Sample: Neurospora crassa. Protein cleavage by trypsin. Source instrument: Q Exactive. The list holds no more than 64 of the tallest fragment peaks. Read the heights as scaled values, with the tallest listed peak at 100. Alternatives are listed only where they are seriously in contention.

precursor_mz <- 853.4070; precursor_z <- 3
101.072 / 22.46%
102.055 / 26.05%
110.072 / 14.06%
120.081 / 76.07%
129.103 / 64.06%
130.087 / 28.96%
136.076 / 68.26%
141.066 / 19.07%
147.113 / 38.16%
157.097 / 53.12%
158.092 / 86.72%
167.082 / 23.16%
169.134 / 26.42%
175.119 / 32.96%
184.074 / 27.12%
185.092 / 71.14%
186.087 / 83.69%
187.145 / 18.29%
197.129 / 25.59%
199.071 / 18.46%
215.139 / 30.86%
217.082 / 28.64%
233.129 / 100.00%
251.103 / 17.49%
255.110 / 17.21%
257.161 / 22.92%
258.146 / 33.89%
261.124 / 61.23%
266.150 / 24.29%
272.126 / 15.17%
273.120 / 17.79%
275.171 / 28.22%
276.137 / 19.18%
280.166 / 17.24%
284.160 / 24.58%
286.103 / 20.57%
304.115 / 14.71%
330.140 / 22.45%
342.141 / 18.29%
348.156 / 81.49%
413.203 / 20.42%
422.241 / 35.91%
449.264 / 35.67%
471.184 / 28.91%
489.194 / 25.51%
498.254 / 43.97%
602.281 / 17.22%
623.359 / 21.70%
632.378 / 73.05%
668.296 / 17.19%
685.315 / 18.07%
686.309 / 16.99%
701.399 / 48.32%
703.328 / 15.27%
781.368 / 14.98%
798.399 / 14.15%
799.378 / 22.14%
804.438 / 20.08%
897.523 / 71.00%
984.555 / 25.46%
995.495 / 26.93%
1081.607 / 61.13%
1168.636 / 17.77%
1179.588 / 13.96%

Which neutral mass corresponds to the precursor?
In daltons, 2557.199, from (m/z − 1.00728) × 3.

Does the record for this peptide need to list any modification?
Yes - phosphorylation on S18.

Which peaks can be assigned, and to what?
147.113 = y1 +K | 275.171 = y2 +Q | 422.241 = y3 +F | 632.378 = y5 +PL | 799.378 = y6 +S[+79.9663] | 995.495 = y8 +PV | 498.254 = y8²⁺ | 1179.588 = y10 +PS | 186.087 = b2 +NA | 273.120 = b3 +S | 489.194 = b5 +SE | 602.281 = b6 +I | 703.328 = b7 +T | 129.103 = y1-H2O | 130.087 = y1-NH3 | 257.161 = y2-H2O | 258.146 = y2-NH3 | 701.399 = y6-H3PO4 | 781.368 = y6-H2O | 897.523 = y8-H3PO4 | 449.264 = y8-H3PO4²⁺ | 984.555 = y9-H3PO4 | 1081.607 = y10-H3PO4 | 1168.636 = y11-H3PO4 | 255.110 = b3-H2O | 342.141 = b4-H2O | 471.184 = b5-H2O | 685.315 = b7-H2O | 686.309 = b7-NH3 | 798.399 = b8-H2O | 158.092 = a2 | 157.097 = SP-CO internal | 167.082 = SP-H2O internal | 169.134 = PV-CO internal | 185.092 = SP internal | 187.145 = IT-CO internal | 197.129 = PV internal | 199.071 = SE-H2O internal | 215.139 = IT internal | 217.082 = SE internal | 233.129 = PY-CO internal | 251.103 = YS internal | 261.124 = PY internal | 266.150 = SPV-H2O internal | 272.126 = SPS internal | 276.137 = FQ internal | 284.160 = SPV internal | 286.103 = SSE-H2O internal | 304.115 = SSE internal | 348.156 = PYS internal | 101.072 = immonium Q | 102.055 = immonium E | 120.081 = immonium F | 136.076 = immonium Y

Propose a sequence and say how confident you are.
NASSEITLSEPYSPSPVS[+79.9663]PLFQK 99%